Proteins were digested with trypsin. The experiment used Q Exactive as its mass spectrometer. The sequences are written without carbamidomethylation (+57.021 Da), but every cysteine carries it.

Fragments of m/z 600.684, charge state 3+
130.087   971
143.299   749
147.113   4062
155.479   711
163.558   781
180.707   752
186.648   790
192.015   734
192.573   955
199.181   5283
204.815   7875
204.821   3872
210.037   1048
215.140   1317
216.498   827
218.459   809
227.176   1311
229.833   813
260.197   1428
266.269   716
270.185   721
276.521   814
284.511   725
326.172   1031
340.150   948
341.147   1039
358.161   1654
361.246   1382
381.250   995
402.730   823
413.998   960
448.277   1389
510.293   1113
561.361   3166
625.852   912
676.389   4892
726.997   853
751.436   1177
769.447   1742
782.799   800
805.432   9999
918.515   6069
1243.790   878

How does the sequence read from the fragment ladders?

The precursor appears at m/z 600.684 with charge 3+; its neutral mass is 1799.030 Da.

Here is the y series, read from the C-terminus and starting from water plus a proton (19.018):
y1 147.113: +128.095 = K
y2 260.197: +113.084 = L/I
y3 361.246: +101.049 = T
y4 448.277: +87.031 = S
y5 561.361: +113.084 = L/I
y6 676.389: +115.028 = D
y7 805.432: +129.043 = E
y8 918.515: +113.083 = L/I
Delta mass, final y ion to intact peptide (MH+): 881.52 = an open gap

With a proton (1.007) as the starting point, the b ladder from the N-terminus reads:
b2 227.176: +226.169 = maybe L/I + L/I
b ion 769.447: +542.271 = an open gap

Across the two ladders, b 769.447 to the complement of y 918.515: 113.08 = L/I

Combined: {226.169}{542.271}LLEDLSTLK. These steps give only the mass of each gap. L is written for L/I.

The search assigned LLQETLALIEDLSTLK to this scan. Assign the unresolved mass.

LL accounts for the 226.169 gap (calc. 226.168).
QETLA accounts for the 542.271 gap (calc. 542.270).
The whole peptide comes to 1799.029 Da, against 1799.030 measured.

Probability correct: 99%
Assignments:
* 147.113 = y1
* 260.197 = y2
* 361.246 = y3
* 448.277 = y4
* 561.361 = y5
* 676.389 = y6
* 805.432 = y7
* 918.515 = y8
* 227.176 = b2
* 769.447 = b7
* 130.087 = y1-NH3
* 751.436 = b7-H2O
* 199.181 = a2
* 215.140 = int. TL
* 340.150 = int. IED-H2O
* 358.161 = int. IED